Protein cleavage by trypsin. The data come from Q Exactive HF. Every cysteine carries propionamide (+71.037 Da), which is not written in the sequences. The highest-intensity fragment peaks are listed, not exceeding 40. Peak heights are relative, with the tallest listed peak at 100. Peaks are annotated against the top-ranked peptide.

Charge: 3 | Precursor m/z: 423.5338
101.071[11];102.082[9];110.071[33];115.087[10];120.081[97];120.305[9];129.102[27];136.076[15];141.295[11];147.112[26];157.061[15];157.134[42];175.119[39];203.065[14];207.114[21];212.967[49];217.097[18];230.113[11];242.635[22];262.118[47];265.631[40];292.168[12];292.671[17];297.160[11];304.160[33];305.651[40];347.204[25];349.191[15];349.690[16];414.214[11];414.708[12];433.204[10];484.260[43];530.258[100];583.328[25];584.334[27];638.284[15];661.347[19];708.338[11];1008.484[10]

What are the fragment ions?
{"y1 +R": 175.119, "y2 +E": 304.160, "y3 +E": 433.204, "y4 +P": 530.258, "y4++": 265.631, "b2 +SD": 203.065, "b6": 638.284, "Imm-Q": 101.071, "Imm-H": 110.071}

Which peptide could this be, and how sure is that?
SDGHQLTPEER
P(correct): 99%

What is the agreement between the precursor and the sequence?
We calculate m/z 423.5337, so the error is +0.2 ppm.